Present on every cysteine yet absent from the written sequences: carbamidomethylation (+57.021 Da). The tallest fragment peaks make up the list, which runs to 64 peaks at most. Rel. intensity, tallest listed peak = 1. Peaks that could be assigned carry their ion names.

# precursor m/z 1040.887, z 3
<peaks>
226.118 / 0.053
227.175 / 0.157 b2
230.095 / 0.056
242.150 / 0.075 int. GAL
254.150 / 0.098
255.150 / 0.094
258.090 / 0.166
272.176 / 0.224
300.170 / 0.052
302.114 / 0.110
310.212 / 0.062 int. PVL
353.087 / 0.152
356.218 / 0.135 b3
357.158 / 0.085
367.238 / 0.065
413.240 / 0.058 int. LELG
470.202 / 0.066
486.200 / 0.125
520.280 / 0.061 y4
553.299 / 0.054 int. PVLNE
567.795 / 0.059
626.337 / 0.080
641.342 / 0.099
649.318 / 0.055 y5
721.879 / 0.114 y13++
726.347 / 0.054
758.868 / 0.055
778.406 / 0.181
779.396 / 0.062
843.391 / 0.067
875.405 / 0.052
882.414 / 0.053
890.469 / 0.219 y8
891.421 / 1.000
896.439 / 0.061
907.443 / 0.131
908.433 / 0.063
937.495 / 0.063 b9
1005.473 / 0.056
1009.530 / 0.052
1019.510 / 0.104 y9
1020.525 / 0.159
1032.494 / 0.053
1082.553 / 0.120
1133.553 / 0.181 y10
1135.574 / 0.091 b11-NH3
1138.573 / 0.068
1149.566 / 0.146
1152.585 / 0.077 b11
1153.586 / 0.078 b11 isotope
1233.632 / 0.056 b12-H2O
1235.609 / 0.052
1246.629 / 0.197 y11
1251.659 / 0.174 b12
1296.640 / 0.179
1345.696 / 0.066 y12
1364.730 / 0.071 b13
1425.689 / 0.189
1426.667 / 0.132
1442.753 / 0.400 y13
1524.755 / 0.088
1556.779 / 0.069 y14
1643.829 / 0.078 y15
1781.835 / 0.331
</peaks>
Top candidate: ILELGPENASQVILSNPVLNEGALEELMK (99%)
Mods: none
Elemental formula: C137H230N34O46S
Monoisotopic mass: 3119.6424 Da
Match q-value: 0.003
Measured neutral mass: 3119.639 Da
Cleavage: one end was not made by the enzyme

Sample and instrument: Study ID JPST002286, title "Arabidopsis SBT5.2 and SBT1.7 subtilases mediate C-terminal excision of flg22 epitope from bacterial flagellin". Apoplastic fluid or o-chlorophenol-extracted culture medium proteins (or gel pieces) reduced with TCEP, alkylated, Lys-C/trypsin digested, C18 desalted; flagellin digests extracted without trypsin. Nano-LC C18, Q Exactive DDA, HCD top10. The sample: organism: Arabidopsis thaliana; strain: Columbia; material: leaf apoplastic fluid; genotype: wild type; extract: Lys-C/trypsin digest. Protease: trypsin. The instrument was Q Exactive, and the fragmentation method was HCD.